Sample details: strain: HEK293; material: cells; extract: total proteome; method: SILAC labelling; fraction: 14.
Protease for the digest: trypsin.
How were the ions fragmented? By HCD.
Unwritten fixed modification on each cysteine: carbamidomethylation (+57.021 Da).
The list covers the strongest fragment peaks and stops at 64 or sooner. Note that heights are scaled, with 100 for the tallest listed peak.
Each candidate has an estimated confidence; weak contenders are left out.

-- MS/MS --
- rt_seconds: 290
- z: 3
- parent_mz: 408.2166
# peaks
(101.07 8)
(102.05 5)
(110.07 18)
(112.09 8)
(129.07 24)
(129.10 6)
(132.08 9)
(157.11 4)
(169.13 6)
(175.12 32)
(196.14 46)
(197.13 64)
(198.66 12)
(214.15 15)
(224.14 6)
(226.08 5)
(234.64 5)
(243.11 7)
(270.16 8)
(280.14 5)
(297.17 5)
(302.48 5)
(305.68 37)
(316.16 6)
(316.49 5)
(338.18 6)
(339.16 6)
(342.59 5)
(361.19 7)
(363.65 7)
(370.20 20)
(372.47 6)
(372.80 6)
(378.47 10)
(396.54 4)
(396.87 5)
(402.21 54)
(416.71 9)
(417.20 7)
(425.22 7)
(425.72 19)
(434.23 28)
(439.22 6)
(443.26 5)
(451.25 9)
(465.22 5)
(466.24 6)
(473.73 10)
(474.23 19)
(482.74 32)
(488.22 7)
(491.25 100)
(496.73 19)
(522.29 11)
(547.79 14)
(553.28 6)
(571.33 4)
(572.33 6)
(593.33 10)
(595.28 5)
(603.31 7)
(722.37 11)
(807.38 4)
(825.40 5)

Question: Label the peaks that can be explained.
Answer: {"101.07": "a(1)", "102.05": "imm(E)", "110.07": "imm(H)", "112.09": "imm(R-NH3)", "157.11": "y(1)-H2O", "175.12": "y(1)", "214.15": "a(2)", "224.14": "b(2)-H2O", "234.64": "y(3)^2", "243.11": "int(NQ)", "270.16": "y(4)^2", "280.14": "int(AAH)", "297.17": "y(5)-NH3^2", "305.68": "y(5)^2", "338.18": "b(3)-H2O", "339.16": "b(3)-NH3", "361.19": "y(6)-H2O^2", "370.20": "y(6)^2", "402.21": "p-H2O^3", "425.22": "y(7)-H2O^2", "425.72": "y(7)-NH3^2", "434.23": "y(7)^2", "451.25": "y(3)-NH3", "466.24": "b(4)-H2O", "482.74": "y(8)-NH3^2", "491.25": "y(8)^2", "522.29": "y(4)-NH3", "547.79": "y(9)^2", "593.33": "y(5)-NH3", "595.28": "b(5)-H2O", "722.37": "y(6)-NH3"}

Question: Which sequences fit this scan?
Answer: QINQEAAHRR - 99%

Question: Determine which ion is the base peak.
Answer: m/z 491.25 = y(8)^2; the last 8 residues (NQEAAHRR), charge 2+.